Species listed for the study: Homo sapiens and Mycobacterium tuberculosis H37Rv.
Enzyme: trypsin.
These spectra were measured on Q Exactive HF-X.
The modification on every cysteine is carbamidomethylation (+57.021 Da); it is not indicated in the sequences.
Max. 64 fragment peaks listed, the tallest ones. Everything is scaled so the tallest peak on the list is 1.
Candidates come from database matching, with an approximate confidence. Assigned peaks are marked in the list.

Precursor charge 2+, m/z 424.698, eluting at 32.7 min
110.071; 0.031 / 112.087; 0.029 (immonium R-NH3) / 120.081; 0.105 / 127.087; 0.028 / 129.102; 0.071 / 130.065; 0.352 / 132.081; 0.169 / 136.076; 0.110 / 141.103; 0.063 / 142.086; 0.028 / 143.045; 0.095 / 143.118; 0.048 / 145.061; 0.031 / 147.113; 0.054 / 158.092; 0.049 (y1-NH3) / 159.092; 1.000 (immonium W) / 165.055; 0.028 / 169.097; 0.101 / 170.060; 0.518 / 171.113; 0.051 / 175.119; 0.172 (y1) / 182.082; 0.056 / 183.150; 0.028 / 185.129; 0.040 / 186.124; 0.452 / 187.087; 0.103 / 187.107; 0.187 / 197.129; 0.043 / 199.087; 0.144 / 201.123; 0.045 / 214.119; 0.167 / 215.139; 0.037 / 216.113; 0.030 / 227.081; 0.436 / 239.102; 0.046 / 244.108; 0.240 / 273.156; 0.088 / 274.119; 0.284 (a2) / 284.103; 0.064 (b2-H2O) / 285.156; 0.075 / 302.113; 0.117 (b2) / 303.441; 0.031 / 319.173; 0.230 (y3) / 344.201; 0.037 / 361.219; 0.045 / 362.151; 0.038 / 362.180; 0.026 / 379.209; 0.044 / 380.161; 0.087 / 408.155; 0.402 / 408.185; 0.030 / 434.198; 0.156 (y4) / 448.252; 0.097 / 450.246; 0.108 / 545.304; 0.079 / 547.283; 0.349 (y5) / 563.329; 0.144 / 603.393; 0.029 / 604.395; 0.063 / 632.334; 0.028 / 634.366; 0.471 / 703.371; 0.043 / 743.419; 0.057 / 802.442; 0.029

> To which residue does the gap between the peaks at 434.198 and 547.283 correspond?
Gap 113.085: leucine or isoleucine (L/I), residue mass 113.084.

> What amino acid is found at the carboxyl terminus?
Arginine (R).

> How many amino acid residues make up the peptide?
7 amino acid residues.

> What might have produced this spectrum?
DWLDSGR
Confidence: strong, 95%

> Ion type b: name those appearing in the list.
b2.

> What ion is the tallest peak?
The signal at m/z 159.092 corresponds to immonium W, namely the immonium ion of tryptophan.